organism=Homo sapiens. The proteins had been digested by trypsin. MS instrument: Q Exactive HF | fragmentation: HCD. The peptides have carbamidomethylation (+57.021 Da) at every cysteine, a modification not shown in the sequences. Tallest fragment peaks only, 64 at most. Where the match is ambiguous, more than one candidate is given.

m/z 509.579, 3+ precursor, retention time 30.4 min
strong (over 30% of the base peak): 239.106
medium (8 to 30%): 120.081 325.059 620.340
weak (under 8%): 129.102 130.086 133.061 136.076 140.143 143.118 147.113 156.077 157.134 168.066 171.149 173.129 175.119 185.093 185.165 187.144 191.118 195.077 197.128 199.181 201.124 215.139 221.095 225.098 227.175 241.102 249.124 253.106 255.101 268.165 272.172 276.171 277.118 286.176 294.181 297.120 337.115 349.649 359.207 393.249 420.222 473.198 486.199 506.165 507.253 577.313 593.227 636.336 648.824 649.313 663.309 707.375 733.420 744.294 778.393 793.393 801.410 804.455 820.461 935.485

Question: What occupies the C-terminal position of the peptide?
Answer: Lysine, written K.

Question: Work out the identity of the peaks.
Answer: 120.08 = immonium F | 129.10 = y1-H2O | 130.09 = y1-NH3 | 147.11 = y1 | 195.08 = b2-NH3 | 197.13 = y3++ | 276.17 = y2-H2O | 294.18 = y2 | 393.25 = y3 | 636.34 = y5 | 649.31 = y11-H2O++ | 707.38 = y6 | 820.46 = y7 | 935.49 = y8

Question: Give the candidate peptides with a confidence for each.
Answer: NPENHDIANEVFK (very high, 99%)

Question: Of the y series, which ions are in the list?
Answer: y1, y2, y3, y5, y6, y7 and y8.